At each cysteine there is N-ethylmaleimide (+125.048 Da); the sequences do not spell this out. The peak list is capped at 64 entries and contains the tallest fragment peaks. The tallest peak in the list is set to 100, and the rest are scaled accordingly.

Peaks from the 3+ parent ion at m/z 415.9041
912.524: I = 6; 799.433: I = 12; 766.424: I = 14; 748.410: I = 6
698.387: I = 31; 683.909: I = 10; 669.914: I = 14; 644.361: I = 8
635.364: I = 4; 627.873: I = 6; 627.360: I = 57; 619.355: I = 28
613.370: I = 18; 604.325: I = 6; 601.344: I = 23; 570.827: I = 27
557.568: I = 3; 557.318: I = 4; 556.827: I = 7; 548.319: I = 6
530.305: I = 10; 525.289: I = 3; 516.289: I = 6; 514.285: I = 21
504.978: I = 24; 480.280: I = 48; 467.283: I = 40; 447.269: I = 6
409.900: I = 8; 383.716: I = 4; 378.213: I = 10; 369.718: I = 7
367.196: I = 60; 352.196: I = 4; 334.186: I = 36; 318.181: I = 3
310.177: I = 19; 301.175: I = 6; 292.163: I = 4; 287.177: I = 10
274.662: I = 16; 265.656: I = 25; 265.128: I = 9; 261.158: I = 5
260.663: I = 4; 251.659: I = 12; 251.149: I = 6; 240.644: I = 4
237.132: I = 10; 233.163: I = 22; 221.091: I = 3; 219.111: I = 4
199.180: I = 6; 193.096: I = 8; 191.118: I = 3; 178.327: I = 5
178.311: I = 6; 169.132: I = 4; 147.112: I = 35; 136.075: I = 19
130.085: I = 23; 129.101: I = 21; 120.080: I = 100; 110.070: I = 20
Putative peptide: HISLPAFLGYK
Posterior probability: 0.70
Observed mass: 1244.690 Da
Peak assignments:
ion	m/z
y1+	147.112
y2+	310.177
y3+	367.196
y4+	480.280
y4++	240.644
y6+	698.387
b2+	251.149
b5+	548.319
b5++	274.662
b6+	619.355
b7+	766.424
b7++	383.716
y1-H2O+	129.101
y1-NH3+	130.085
y2-H2O+	292.163
b5-H2O+	530.305
b5-H2O++	265.656
b6-H2O+	601.344
b6-H2O++	301.175
b7-H2O+	748.410
precursor-H2O+++	409.900
int(AF-CO)	191.118
int(GY-CO)	193.096
int(AF)	219.111
int(GY)	221.091
int(FL-CO)	233.163
int(FL)	261.158
int(FLG)	318.181
H immonium	110.070
F immonium	120.080
Y immonium	136.075

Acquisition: The study covers Yarrowia lipolytica and Rhodotorula toruloides. Sample details: strain: IFO0880; material: cells; method: label-free data-dependent acquisition, Orbitrap Fusion Lumos. Proteolytic enzyme: trypsin. Frag. method: HCD.